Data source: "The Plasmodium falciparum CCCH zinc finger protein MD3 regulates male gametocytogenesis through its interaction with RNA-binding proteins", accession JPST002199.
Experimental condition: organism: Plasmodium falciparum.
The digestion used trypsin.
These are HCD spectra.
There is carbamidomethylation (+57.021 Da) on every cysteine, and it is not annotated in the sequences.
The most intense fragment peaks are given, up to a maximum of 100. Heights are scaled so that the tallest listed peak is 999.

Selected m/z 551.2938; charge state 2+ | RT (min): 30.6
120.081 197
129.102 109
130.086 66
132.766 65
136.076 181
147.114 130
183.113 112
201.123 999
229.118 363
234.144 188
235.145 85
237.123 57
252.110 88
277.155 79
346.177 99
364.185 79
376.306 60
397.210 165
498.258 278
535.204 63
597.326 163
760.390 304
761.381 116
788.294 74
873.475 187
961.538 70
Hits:
1) DLIYVTYSK: 0.99
Precursor mass error: -2.1 ppm
Backbone bonds with an ion: 7 of 8
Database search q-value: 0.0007
Precursor neutral mass: 1100.573 Da
Residues whose order the peaks leave open: D1-L2
Fragment assignments: 147.114: y1, 234.144: y2, 397.210: y3, 498.258: y4, 597.326: y5, 760.390: y6, 873.475: y7, 229.118: b2, 129.102: y1-H2O, 130.086: y1-NH3, 201.123: a2, 277.155: int. IY, 136.076: immonium Y